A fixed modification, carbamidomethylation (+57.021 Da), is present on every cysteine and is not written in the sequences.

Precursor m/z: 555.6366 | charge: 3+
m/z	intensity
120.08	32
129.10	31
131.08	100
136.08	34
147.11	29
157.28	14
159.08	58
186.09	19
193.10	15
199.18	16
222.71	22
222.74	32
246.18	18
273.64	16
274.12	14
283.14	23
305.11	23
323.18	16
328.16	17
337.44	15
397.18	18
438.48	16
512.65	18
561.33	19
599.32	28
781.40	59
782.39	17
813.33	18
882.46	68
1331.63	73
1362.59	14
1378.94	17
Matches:
1. SAAGGALAALTGYESVVK	0.90
Mods: none
Theoretical neutral mass: 1663.8781 Da
Precursor error: +5.9 ppm
Intensity explained: 53%
Bonds covered: 7 of 17
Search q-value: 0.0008
Protein match: UNC-45/Cro1/She4 central domain-containing protein (SMACR_08804, A0A8S8ZGG1)
Location: 609-626
Order not fixed by the main ion series: S1-A2, A3-A8, A9-L10, G12-Y13, E14-V16
Peaks accounted for: 131.08 a2, 882.46 y8, 781.40 y7, 159.08 b2, 136.08 Y immonium, 129.10 y1-H2O, 147.11 y1, 599.32 b8, 186.09 int(AGG), 561.33 y5, 246.18 y2, 397.18 b6-H2O

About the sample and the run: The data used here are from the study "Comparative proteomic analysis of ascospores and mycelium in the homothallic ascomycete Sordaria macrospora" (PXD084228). Biological source: Sordaria macrospora. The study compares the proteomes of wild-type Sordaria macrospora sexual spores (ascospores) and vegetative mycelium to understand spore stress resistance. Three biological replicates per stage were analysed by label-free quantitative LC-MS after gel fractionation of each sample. The protein sample was treated with trypsin for digestion. Acquisition details: instrument Q Exactive HF, fragmentation HCD.